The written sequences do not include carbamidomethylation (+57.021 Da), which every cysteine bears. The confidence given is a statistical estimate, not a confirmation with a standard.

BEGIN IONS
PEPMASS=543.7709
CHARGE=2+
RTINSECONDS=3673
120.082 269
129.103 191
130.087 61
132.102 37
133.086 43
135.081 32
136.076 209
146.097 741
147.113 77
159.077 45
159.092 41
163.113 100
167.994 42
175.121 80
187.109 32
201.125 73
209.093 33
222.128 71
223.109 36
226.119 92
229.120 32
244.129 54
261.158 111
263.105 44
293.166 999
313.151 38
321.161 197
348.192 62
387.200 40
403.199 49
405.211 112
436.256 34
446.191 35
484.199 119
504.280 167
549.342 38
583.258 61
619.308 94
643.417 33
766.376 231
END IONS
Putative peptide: [Delta:H(2)C(2)]-FFFDVGSNK [0.85] / something else [0.15]
Monoisotopic mass: 1085.5182 Da; Backbone bonds with an ion: 7 of 8; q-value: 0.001; Taxon: Homo sapiens; Residues whose order the peaks leave open: F1-F2
Fragment matches:
147.113,y1
261.158,y2
348.192,y3
405.211,y4
504.280,y5
619.308,y6
766.376,y7
321.161,b2
583.258,b4
129.103,y1-H2O
130.087,y1-NH3
244.129,y2-NH3
387.200,y4-H2O
146.097,a1
293.166,a2
263.105,int FD
120.082,imm F

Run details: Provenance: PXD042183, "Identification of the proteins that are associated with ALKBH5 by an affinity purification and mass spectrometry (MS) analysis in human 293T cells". Species: Homo sapiens. Affinity purification-mass spectrometry to identify proteins interacting with the m6A demethylase ALKBH5. HA-tagged ALKBH5 was expressed in human 293T cells, and nuclear extracts were purified with anti-HA antibody. The sample: strain: HEK293T; material: nuclear extract; genotype: overexpression of HA-tagged ALKBH5; treatment: anti-HA affinity purification (bait HA-ALKBH5); medium: DMEM with 10% fetal bovine serum; extract: anti-HA immunoprecipitate, in-gel. Proteolysis: trypsin. Data were collected with HCD fragmentation on Q Exactive.